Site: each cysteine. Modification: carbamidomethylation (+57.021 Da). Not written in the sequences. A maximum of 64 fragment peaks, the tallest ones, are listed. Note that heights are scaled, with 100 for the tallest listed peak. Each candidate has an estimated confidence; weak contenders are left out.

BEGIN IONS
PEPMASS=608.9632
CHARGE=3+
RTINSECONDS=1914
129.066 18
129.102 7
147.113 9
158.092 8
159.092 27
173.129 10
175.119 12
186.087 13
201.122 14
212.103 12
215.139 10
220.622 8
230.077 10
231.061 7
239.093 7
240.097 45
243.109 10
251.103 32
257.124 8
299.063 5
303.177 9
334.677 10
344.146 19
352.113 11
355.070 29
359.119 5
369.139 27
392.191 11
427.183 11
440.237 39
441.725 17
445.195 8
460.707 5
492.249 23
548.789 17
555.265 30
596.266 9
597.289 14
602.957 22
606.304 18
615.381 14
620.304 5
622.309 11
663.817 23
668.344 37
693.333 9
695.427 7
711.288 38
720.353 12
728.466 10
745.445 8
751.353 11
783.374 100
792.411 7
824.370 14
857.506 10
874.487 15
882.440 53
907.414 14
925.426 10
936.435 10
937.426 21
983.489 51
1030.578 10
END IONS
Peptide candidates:
1) QQELDDLTVDLDHQR	0.99
Molecular formula: C75H121N23O30
Explained intensity: 65%
Cleavages seen: 13 of 14
From protein: Myosin-10 (MYH10, P35580)
Position in protein: 1426-1440
Order taken from the database: none
Peak labels: 783.37 (y6) | 882.44 (y7) | 983.49 (y8) | 240.10 (b2-NH3) | 440.24 (y3) | 711.29 (b6-H2O) | 668.34 (y5) | 555.27 (y4) | 369.14 (b3-NH3) | 492.25 (y8²⁺) | 663.82 (y11²⁺) | 602.96 (prec-H2O³⁺) | 344.15 (internal-LDD) | 606.30 (y10²⁺) | 548.79 (y9²⁺) | 441.73 (y7²⁺) | 201.12 (internal-TV) | 824.37 (b7-H2O) | 175.12 (y1) | 720.35 (y12²⁺) | 392.19 (y6²⁺) | 925.43 (b8-H2O) | 173.13 (internal-TV-CO) | 334.68 (y5²⁺) | 215.14 (internal-LT) | 596.27 (b5-H2O) | 303.18 (y2) | 220.62 (y3²⁺) | 445.20 (internal-DDLT) | 257.12 (b2) | 158.09 (y1-NH3) | 231.06 (internal-DD)

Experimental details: This sample is of Homo sapiens origin. Sample conditions: run type: fraction series; strain: Hep3B; material: cells; health: hepatocellular carcinoma; method: Q Exactive, data-dependent LC-MS/MS; fraction: fraction 20. Spectra were acquired by HCD fragmentation.